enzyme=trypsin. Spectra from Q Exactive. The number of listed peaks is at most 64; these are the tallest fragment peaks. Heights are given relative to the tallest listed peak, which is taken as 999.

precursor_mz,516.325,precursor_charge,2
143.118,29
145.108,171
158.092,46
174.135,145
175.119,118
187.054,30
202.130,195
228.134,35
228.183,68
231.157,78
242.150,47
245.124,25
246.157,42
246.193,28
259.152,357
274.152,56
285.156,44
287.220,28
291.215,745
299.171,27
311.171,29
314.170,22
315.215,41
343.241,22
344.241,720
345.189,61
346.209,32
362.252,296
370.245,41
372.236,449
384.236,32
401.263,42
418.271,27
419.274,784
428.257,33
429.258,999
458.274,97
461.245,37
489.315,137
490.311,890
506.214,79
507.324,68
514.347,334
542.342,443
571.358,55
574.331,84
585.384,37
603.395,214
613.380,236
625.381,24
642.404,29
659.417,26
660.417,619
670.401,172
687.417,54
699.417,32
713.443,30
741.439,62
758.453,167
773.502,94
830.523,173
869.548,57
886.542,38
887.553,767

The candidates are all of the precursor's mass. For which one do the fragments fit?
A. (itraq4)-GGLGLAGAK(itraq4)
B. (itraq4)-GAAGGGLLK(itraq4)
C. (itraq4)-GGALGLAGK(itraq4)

(itraq4)-GGLGLAGAK(itraq4), labeled A.

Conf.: 99%
Peak labels:
291.215 → y1
362.252 → y2
419.274 → y3
490.311 → y4
603.395 → y5
660.417 → y6
773.502 → y7
830.523 → y8
202.130 → b1
259.152 → b2
372.236 → b3
429.258 → b4
542.342 → b5
613.380 → b6
670.401 → b7
741.439 → b8
401.263 → y3-H2O
174.135 → a1
231.157 → a2
344.241 → a3
514.347 → a5
585.384 → a6
642.404 → a7
713.443 → a8
507.324 → p-H2O++
228.134 → int. GLG
242.150 → int. GLA
299.171 → int. GLAG
145.108 → intact tag